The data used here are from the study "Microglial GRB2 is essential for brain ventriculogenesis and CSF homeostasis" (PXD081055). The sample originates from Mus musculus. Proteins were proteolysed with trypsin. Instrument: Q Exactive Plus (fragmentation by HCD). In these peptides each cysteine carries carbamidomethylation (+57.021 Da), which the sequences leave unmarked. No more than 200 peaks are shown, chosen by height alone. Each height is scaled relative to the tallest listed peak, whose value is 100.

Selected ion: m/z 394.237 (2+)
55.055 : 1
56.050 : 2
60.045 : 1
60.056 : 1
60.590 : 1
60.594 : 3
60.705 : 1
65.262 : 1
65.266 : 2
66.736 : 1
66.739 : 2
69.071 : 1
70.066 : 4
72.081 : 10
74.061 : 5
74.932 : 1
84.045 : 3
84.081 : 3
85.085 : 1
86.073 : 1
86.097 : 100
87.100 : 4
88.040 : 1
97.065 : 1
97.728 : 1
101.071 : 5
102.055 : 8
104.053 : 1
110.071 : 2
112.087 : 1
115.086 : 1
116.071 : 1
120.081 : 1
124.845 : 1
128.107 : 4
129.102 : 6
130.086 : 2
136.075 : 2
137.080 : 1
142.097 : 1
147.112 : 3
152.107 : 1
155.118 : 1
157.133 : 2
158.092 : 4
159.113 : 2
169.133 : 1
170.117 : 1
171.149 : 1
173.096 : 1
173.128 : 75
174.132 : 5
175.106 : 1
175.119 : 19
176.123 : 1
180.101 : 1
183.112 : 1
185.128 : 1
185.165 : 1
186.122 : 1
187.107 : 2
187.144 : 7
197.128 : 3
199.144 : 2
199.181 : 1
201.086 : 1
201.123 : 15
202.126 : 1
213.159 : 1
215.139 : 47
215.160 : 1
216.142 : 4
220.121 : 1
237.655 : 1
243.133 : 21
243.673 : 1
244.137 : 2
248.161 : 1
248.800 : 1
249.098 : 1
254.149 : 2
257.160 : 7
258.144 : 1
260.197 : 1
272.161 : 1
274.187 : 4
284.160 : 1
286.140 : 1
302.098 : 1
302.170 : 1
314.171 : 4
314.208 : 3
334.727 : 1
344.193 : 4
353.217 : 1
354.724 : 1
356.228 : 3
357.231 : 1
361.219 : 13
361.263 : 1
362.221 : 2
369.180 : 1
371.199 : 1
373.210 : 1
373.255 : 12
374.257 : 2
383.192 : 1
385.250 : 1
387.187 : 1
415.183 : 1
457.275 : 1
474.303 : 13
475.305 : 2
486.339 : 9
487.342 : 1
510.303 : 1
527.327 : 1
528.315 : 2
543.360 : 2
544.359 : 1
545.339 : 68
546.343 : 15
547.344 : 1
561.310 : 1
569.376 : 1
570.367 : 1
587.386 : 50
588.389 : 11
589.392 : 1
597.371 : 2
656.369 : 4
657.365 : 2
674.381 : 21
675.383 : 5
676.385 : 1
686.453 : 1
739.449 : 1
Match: LEALSVR
Confidence in the match: confident
Modified residues: none
Chemical formula: C34H62N10O11
Share of listed intensity explained: 59%
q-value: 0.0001
Protein: Ran-specific GTPase-activating protein (Ranbp1, P34022)
Residues: 183-189
Organism: Mus musculus
Stretches of unproven order: none
Fragment matches:
m/z 60.045: immonium S
m/z 72.081: immonium V
m/z 84.045: immonium E-H2O
m/z 86.097: immonium L/I
m/z 87.100: immonium L/I 13C
m/z 102.055: immonium E
m/z 112.087: immonium R-NH3
m/z 157.133: AL-CO internal
m/z 158.092: y1-NH3
m/z 159.113: SV-CO internal
m/z 175.119: y1
m/z 176.123: y1 13C
m/z 185.128: AL internal
m/z 187.107: SV internal
m/z 201.086: EA internal
m/z 215.139: a2
m/z 216.142: a2 13C
m/z 237.655: y4^2+
m/z 243.133: b2
m/z 244.137: b2 13C
m/z 254.149: ALS-H2O internal
m/z 257.160: y2-NH3
m/z 272.161: ALS internal
m/z 274.187: y2
m/z 314.171: b3
m/z 344.193: y3-NH3
m/z 361.219: y3
m/z 362.221: y3 13C
m/z 457.275: y4-NH3
m/z 474.303: y4
m/z 475.305: y4 13C
m/z 527.327: y5-H2O
m/z 528.315: y5-NH3
m/z 545.339: y5
m/z 546.343: y5 13C
m/z 547.344: y5 13C2
m/z 656.369: y6-H2O
m/z 674.381: y6
m/z 675.383: y6 13C
m/z 676.385: y6 13C2
Further peaks fit a co-eluting peptide: TVTIVVR/2 at m/z 394.26, with b2 201.123, b3 302.170, y3 373.255, y4 486.339, y5 587.386, y6 686.453